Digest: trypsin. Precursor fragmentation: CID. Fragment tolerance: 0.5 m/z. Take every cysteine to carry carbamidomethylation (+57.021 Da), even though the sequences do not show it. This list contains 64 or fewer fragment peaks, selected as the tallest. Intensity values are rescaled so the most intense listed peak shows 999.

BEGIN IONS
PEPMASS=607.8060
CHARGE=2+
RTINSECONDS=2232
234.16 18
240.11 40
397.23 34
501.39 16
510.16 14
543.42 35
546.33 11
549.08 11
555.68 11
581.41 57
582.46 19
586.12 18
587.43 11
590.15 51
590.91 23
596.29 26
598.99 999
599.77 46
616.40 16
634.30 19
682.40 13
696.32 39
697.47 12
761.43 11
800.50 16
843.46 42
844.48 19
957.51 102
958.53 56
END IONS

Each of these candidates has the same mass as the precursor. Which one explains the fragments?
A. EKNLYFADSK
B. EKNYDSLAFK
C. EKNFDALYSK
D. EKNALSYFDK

Answer: C

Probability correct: 99%
Peaks accounted for: y2 (234.16), b2-H2O (240.11), y3 (397.23), y9++ (543.42), y5 (581.41), y5 iso1 (582.46), prec-H2O++ (598.99), b5 (634.30), y6 (696.32), y6 iso1 (697.47), y7 (843.46), y7 iso1 (844.48), y8 (957.51), y8 iso1 (958.53)